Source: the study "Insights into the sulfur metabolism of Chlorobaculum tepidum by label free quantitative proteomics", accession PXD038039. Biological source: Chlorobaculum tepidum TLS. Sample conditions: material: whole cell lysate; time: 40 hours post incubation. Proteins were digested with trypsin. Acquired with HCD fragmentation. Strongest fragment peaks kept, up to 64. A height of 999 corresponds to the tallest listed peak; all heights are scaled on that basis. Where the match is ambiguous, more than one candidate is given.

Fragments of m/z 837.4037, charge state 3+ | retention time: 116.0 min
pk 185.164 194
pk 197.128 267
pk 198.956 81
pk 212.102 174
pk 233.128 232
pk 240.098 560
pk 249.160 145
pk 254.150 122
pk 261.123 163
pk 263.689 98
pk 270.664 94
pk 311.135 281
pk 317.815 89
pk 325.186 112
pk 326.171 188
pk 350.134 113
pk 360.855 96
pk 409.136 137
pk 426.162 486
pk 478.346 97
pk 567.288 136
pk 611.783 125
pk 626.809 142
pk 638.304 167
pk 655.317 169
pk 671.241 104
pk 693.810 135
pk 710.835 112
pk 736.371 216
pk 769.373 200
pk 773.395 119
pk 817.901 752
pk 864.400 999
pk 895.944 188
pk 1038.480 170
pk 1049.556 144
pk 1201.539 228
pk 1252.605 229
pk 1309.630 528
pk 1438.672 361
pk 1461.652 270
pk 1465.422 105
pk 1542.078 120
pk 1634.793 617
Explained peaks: 197.13 internal VP; 233.13 internal PY-CO; 240.10 b2-H2O; 254.15 internal GVP; 261.12 internal PY; 311.14 b3-H2O; 326.17 internal PVE; 350.13 internal ADY; 426.16 b4-H2O; 626.81 y9++; 638.30 y4; 655.32 y10++; 710.84 y11-H2O++; 769.37 y12++; 817.90 y13++; 864.40 y6; 895.94 y15++; 1252.61 y9; 1309.63 y10; 1438.67 y11; 1634.79 y13
Possible peptides: {"EQADYIGVPVEGPYKPEHYRY": "90%"}
Molecular formula: C116H164N28O35; Cleavages seen: 8 of 20; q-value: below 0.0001; Protein's organism: Chlorobaculum tepidum; Residues whose order the peaks leave open: E1-I6, G7-V8, P13-K15, P16-E17, H18-Y21